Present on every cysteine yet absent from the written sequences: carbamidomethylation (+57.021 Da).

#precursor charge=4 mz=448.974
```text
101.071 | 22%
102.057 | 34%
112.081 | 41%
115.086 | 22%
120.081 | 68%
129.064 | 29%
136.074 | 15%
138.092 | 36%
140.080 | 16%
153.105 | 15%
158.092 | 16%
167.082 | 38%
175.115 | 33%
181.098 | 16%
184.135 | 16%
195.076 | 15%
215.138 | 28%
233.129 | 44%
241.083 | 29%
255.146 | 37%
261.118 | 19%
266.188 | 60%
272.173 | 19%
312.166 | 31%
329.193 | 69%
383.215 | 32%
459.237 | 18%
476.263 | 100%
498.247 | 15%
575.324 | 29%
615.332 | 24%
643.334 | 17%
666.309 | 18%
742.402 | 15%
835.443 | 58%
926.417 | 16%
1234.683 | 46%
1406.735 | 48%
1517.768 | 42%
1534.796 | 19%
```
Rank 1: EEQGDSRRPYVFGPR
Certainty: 99%
Modifications: none
Cleavages seen: 9 of 14
Measured neutral mass: 1791.867 Da
Peptide ends: one end was not made by the enzyme
Stretches of unproven order: G4-D5, P9-Y10, P14-R15
Ions assigned:
101.07,Q immonium
102.06,a1
120.08,F immonium
136.07,Y immonium
158.09,y1-NH3
241.08,b2-H2O
255.15,y2-NH3
272.17,y2
312.17,y3-NH3
329.19,y3
383.22,y9³⁺
459.24,y4-NH3
476.26,y4
575.32,y5
835.44,y7
1234.68,y10
1406.74,y12
1517.77,y13-NH3
1534.80,y13

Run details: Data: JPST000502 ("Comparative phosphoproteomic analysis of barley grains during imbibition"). Sample details: organism: Hordeum vulgare; strain: Golden Promise; material: embryo; extract: phosphopeptide enrichment (HAMMOC, titania). The peptides result from digestion with trypsin. Note that the instrument was TripleTOF 5600.